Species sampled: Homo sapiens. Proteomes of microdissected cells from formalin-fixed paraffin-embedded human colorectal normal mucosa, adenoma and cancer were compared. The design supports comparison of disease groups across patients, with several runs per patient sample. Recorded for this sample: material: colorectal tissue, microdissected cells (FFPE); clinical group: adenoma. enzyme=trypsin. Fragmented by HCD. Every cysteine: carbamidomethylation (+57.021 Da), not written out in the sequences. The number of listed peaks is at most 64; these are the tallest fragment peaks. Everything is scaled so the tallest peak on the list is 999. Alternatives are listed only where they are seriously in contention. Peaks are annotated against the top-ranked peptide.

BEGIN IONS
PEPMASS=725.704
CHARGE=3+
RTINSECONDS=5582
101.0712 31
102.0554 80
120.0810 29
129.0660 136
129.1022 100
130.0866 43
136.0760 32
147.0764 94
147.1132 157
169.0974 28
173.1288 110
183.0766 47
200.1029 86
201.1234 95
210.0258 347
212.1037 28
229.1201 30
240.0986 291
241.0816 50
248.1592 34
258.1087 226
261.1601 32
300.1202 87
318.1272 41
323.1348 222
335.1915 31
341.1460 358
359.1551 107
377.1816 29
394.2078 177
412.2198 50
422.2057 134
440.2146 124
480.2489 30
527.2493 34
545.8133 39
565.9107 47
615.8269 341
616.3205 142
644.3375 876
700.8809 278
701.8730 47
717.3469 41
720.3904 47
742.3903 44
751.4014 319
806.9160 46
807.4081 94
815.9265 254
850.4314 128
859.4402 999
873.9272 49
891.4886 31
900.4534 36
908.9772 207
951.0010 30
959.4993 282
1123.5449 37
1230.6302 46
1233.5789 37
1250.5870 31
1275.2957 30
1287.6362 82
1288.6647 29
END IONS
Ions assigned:
y1 +K 147.11
y2 +T 248.16
y3 +S 335.19
y7 720.39
y13 1230.63
y13(2+) 615.83
y14(2+) +G 644.34
y15(2+) +L 700.88
y16(2+) +T 751.40
y17(2+) +E 815.93
y18(2+) +S 859.44
y19(2+) +V 908.98
y20(2+) +T 959.50
b2 +EQ 258.11
b3 +T 359.16
y1-H2O 129.10
y1-NH3 130.09
y16-H2O(2+) 742.39
y17-H2O(2+) 806.92
y17-NH3(2+) 807.41
y18-H2O(2+) 850.43
y19-NH3(2+) 900.45
y20-NH3(2+) 951.00
b2-H2O 240.10
b2-NH3 241.08
b3-H2O 341.15
b4-H2O 440.21
b5-H2O 527.25
a1 102.06
int. TV-CO 173.13
int. TV 201.12
int. GPG 212.10
int. SET-H2O 300.12
int. SET 318.13
immonium Q 101.07
Proposed peptide: EQTVSETLGPGGEAVRSAASTK - very strong, 99%
Mods: none | Calculated monoisotopic mass: 2174.0815 Da | Matched intensity: 74% | Bond coverage: 12 of 21 | Organism: Homo sapiens | Neutral mass: 2174.090 Da | Order not fixed by the main ion series: E1-Q2, P10-V15, R16-A19